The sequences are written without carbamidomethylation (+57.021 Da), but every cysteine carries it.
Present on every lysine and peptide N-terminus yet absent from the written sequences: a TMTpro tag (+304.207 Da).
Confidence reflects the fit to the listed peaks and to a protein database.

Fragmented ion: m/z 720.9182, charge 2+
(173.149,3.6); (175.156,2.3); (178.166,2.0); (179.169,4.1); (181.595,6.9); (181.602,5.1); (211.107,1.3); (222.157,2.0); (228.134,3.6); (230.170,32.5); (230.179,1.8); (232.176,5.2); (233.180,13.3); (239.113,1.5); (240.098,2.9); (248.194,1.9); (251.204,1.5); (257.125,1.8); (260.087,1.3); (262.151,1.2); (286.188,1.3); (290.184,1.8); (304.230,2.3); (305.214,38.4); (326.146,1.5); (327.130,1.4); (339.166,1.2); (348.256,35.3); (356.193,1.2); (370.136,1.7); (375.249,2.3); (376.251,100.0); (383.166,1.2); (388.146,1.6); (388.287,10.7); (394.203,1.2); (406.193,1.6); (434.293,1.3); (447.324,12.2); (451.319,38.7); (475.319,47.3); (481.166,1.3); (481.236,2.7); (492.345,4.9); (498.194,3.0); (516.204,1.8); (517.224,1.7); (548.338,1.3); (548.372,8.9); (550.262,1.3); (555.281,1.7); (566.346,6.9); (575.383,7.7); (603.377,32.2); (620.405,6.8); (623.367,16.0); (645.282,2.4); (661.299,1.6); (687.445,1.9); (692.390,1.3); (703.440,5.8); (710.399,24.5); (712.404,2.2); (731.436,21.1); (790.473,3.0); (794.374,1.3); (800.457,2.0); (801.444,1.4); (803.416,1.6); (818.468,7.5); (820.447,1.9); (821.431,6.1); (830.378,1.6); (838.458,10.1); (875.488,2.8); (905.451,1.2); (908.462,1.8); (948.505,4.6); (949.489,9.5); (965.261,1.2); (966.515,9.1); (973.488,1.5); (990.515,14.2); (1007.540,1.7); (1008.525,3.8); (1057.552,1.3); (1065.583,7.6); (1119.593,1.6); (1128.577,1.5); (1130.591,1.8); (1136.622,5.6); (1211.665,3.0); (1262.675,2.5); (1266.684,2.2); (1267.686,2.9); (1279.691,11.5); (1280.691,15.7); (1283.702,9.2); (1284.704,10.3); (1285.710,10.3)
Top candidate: AVQQSGDK (prob. 0.99)
Chemical formula: C49[13C]14H107N13[15N]4O20
Calculated monoisotopic mass: 1439.8229 Da
Matched intensity: 66%
Cleavages seen: 7 of 7
From protein: UPF0729 protein C18orf32 homolog (Q91WE4)
Location: 36-43
Species: Mus musculus
Neutral mass: 1439.822 Da
Ions assigned: 376.251 [b1], 475.319 [b2], 451.319 [y1], 305.214 [tag ion], 348.256 [a1], 603.377 [b3], 710.399 [y4], 731.436 [b4], 623.367 [y3], 990.515 [b7], 447.324 [a2], 838.458 [y5], 949.489 [y6-NH3], 966.515 [y6], 575.383 [a3], 1065.583 [y7], 818.468 [b5], 566.346 [y2], 821.431 [y5-NH3], 703.440 [a4], 948.505 [y6-H2O], 228.134 [int VQ], 790.473 [a5], 875.488 [b6], 712.404 [p-NH3++], 800.457 [b5-H2O], 820.447 [y5-H2O], 257.125 [int QQ], 388.146 [int QSGD], 973.488 [b7-NH3], 801.444 [b5-NH3], 434.293 [y1-NH3], 548.338 [y2-H2O], 260.087 [int SGD], 692.390 [y4-H2O], 356.193 [int VQQ]

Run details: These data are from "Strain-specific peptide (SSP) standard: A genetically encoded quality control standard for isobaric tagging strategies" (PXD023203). Organism of origin: Mus musculus. The digesting enzyme was trypsin. Tandem mass spectra were obtained on Orbitrap Eclipse by means of HCD fragmentation.